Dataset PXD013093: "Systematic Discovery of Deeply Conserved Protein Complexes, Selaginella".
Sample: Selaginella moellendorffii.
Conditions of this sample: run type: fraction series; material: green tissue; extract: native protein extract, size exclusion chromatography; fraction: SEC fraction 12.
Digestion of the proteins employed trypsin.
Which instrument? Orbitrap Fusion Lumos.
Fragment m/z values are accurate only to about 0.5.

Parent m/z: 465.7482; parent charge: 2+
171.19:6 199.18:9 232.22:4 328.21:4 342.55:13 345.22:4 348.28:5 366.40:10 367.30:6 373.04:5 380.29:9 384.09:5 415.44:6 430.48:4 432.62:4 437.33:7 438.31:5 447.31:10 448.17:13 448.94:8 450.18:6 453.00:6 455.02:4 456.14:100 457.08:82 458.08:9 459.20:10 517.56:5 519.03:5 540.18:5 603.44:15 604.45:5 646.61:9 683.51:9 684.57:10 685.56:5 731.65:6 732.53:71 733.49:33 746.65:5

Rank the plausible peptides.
{"VVEEEIGR": "98%"}

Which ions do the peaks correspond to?
a(2) = 171.19, b(2) = 199.18, y(2) = 232.22, y(3) = 345.22, y(5) = 603.44, y(5) iso1 = 604.45, y(6) = 732.53, y(6) iso1 = 733.49

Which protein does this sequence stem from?
Malate synthase (SELMODRAFT_229879, D8QQK2), residues 495 to 502.

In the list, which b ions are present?
b2.